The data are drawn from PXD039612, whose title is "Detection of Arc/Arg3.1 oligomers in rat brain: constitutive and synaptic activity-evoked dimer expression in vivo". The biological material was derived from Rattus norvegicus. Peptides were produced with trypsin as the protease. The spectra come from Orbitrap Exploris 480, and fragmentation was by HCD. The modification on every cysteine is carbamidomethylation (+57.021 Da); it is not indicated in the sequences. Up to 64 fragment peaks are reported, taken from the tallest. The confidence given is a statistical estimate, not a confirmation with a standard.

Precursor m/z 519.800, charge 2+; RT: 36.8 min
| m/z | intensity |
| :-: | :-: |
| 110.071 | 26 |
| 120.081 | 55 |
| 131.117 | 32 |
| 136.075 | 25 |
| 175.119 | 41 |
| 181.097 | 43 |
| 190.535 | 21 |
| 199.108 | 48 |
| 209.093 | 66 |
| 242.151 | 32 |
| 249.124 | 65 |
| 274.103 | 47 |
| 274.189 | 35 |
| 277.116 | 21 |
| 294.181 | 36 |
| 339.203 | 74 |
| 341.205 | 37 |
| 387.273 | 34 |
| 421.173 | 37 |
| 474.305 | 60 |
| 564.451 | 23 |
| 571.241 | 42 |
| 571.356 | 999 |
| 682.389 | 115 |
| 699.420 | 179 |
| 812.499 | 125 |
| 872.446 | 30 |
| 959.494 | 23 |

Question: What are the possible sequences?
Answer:
#1 EPIQPSVLR, probability 99%

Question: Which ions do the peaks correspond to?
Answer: y5 (571.356), y6 (699.420), y7 (812.499), y6-NH3 (682.389), internal PIQ (339.203), b2-H2O (209.093), y4 (474.305), a2 (199.108), y1 (175.119), y6-H2O²⁺ (341.205), y3 (387.273), internal IQ (242.151)

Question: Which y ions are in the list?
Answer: y1, y3, y4, y5, y6 and y7.